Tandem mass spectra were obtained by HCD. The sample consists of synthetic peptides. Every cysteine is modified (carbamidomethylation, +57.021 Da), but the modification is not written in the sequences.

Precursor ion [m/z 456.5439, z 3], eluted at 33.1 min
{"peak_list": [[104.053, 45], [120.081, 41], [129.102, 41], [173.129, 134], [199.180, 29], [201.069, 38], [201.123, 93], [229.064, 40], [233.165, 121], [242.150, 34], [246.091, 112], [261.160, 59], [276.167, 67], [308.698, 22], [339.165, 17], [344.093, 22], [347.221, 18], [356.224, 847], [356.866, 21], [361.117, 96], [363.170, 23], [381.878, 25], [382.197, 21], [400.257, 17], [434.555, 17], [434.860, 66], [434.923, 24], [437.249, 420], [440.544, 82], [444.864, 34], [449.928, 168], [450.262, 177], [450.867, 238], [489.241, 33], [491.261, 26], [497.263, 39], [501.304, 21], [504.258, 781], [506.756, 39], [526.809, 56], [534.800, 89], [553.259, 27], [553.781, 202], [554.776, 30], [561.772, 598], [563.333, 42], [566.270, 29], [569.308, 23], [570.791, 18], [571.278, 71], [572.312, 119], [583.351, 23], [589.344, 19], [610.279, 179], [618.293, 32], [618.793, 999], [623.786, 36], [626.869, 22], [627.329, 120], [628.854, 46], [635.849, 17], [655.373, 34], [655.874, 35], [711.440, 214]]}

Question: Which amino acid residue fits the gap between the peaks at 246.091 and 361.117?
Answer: A residue mass of 115.027, that of aspartate (D), matches the observed gap of 115.026.

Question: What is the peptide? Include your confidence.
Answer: MNDPFARMETR
Assignment confidence: high, 99%
Close rivals: none in contention

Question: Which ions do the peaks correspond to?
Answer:
* 618.793 = y10++
* 504.258 = y8++
* 561.772 = y9++
* 450.867 = precursor-NH3+++
* 610.279 = y10-NH3++
* 246.091 = b2+
* 361.117 = b3+
* 276.167 = y2+
* 104.053 = immonium M
* 120.081 = immonium F
* 229.064 = b2-NH3+
* 553.259 = y9-NH3++
* 344.093 = b3-NH3+
* 382.197 = y6++

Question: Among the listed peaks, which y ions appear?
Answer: y2, y6, y8, y9 and y10.

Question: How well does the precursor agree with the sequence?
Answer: The computed m/z is 456.5447; the error is therefore -1.7 ppm.

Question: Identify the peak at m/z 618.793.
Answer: For m/z 618.793, the assignment is y10++: the last 10 residues (NDPFARMETR), charge 2+.